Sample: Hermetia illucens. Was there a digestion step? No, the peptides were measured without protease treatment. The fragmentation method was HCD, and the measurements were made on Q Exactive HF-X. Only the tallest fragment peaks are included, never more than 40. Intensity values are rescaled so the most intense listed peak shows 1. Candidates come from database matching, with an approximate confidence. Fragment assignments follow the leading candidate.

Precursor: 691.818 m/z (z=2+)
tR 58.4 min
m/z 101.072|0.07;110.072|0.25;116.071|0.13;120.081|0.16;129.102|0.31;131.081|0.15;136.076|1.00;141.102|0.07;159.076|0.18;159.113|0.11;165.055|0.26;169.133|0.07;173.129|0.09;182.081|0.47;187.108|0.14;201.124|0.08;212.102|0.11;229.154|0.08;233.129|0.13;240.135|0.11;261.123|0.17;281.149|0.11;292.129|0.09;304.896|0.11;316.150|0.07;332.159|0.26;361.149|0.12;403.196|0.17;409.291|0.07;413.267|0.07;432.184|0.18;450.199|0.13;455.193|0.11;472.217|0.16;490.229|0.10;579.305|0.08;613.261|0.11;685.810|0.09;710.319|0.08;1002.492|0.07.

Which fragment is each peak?
y1 +Y 182.08 | y2 +V 281.15 | b2 +SA 159.08 | b5 +YGA 450.20 | b6 +Y 613.26 | b7 +P 710.32 | b4-H2O 361.15 | b5-H2O 432.18 | a2 131.08 | int. AYG 292.13 | int. AYP 332.16 | int. PYAA 403.20 | int. YGAY 455.19 | int. PYAAS 490.23 | imm Y 136.08

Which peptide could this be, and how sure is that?
1) SAYGAYPYAASVY: secure, 99%

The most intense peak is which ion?
m/z 136.076 represents imm Y, namely the immonium ion of tyrosine.

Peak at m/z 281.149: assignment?
That's y2 at m/z 281.149, in other words the last 2 residues (VY), charge 1+.

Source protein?
Uncharacterized protein (HERILL_LOCUS4050, A0A7R8UHV2), residues 25 to 37.

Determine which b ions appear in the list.
b2, b5, b6 and b7.